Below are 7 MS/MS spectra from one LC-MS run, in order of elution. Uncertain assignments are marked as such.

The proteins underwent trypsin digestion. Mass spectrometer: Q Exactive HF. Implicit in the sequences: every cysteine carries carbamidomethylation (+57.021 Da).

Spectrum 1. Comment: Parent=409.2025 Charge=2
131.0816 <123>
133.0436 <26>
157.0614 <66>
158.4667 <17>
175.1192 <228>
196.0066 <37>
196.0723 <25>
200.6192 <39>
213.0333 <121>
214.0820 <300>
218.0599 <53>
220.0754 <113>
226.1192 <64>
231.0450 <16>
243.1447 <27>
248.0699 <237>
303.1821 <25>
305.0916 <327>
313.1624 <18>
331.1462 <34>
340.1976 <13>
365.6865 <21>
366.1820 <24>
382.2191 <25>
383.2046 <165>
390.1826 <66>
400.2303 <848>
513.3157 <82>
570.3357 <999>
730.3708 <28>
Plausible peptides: none found

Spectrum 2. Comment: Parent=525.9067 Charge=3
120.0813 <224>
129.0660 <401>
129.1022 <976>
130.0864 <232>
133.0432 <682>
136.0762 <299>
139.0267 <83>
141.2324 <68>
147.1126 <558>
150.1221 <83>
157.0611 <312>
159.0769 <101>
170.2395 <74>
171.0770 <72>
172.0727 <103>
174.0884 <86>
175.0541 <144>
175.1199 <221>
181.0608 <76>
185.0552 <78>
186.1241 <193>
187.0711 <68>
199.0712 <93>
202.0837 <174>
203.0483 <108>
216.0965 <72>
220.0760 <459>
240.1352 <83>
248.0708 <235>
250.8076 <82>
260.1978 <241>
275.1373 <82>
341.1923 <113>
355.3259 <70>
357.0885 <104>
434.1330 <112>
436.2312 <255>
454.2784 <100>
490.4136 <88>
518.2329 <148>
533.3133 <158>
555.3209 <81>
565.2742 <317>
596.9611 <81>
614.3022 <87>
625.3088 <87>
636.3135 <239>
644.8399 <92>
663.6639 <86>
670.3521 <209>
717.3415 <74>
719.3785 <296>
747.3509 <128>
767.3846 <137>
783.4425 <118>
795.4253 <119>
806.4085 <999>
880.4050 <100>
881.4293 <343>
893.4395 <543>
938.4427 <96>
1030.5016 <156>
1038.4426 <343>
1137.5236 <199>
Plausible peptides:
#1 NSESQSCLDTLGHK (99%)
Formula: C62H102N20O26S; Monoisotopic mass: 1574.6995 Da; Precursor mass error: -0.8 ppm; Intensity explained: 28%; Backbone bonds with an ion: 8 of 13
Interpreted peaks: y1-H2O 129.1022; y1-NH3 130.0864; imm C(cam) 133.0432; y1 147.1126; a2 174.0884; b2-NH3 185.0552; b2 202.0837; y3 341.1923; y4 454.2784; y5 555.3209; y11-H2O²⁺ 614.3022; y6 670.3521; y7 783.4425; y9 1030.5016

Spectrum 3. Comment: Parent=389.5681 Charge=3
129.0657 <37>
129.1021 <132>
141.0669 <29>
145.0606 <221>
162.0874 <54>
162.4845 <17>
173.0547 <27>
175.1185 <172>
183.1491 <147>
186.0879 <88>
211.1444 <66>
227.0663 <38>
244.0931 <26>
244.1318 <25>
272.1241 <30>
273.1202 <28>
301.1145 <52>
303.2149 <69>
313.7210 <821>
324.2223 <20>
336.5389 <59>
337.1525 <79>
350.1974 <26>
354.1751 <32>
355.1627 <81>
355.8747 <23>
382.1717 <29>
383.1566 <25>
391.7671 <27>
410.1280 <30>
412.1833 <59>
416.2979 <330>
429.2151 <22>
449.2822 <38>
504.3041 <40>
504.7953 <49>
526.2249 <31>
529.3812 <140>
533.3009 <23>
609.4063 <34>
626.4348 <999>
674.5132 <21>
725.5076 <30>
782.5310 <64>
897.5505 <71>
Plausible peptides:
#1 SPADLGPLIKR (90%)
Formula: C52H91N15O15; Monoisotopic mass: 1165.6819 Da; Precursor mass error: +0.5 ppm; Intensity explained: 62%; Backbone bonds with an ion: 5 of 10
Interpreted peaks: y1 175.1185; internal PL-CO 183.1491; internal PL 211.1444; y2 303.2149; y5²⁺ 313.7210; y3 416.2979; y4 529.3812; y5-NH3 609.4063; y5 626.4348

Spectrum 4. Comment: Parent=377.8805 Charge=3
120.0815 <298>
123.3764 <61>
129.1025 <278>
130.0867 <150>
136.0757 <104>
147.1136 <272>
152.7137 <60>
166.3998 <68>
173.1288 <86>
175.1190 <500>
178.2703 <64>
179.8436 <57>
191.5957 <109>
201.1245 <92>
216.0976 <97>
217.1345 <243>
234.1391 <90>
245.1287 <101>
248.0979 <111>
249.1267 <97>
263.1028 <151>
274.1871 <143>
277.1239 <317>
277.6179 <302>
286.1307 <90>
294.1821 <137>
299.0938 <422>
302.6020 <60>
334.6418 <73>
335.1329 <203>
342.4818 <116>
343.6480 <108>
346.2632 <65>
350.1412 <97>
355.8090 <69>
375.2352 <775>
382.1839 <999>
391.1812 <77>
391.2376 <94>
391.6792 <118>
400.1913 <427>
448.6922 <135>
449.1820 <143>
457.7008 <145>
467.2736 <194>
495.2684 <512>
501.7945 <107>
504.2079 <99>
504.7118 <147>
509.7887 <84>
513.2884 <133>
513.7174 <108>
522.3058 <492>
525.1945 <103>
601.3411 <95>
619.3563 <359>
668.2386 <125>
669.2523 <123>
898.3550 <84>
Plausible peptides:
#1 ENRLPFTVR (99%)
Formula: C50H82N16O14; Monoisotopic mass: 1130.6196 Da; Precursor mass error: +0.0 ppm; Intensity explained: 50%; Backbone bonds with an ion: 7 of 8
Interpreted peaks: imm F 120.0815; internal TV-CO 173.1288; y1 175.1190; b3-H2O²⁺ 191.5957; internal TV 201.1245; a2 216.0976; internal PF-CO 217.1345; internal PF 245.1287; y2 274.1871; y3 375.2352; b3-H2O 382.1839; b3 400.1913; b4-H2O 495.2684; y8²⁺ 501.7945; y4 522.3058; y5-H2O 601.3411; y5 619.3563

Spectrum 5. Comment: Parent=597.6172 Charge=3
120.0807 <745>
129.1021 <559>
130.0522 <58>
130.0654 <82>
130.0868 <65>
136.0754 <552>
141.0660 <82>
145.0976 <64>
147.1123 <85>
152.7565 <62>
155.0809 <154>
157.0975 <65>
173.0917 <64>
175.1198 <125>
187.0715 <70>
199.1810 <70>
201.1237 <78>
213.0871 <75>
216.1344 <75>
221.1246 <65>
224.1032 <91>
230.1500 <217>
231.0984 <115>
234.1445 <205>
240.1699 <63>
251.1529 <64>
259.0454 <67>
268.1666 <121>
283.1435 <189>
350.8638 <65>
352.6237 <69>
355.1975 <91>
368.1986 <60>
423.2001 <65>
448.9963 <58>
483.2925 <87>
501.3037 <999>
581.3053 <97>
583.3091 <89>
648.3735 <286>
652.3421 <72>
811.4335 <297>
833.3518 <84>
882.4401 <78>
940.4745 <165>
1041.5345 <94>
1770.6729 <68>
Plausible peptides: no reliable match

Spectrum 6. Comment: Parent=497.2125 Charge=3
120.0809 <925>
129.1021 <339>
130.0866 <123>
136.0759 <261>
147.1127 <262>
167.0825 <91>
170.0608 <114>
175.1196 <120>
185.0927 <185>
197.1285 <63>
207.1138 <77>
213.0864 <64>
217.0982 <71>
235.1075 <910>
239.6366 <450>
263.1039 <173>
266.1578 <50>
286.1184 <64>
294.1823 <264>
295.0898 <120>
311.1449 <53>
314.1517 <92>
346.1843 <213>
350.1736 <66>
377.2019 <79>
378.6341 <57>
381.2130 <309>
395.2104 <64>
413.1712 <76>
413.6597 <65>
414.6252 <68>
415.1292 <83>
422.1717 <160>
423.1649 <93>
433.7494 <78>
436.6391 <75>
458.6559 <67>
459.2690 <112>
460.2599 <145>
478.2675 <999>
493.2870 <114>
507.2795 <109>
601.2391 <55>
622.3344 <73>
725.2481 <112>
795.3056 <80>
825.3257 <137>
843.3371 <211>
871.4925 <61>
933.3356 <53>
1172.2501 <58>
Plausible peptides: none found

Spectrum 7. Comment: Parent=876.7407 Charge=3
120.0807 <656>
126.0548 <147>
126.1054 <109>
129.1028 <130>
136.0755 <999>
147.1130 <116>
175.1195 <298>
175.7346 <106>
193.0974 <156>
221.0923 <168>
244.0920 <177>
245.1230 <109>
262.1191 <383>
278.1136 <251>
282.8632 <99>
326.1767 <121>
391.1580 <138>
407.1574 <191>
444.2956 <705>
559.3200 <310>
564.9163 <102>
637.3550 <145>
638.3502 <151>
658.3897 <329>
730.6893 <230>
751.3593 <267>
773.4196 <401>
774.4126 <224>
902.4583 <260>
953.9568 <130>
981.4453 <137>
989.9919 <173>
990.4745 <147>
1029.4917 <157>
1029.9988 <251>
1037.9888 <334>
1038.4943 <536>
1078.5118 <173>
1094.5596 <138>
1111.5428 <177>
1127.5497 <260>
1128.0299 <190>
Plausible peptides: no confident match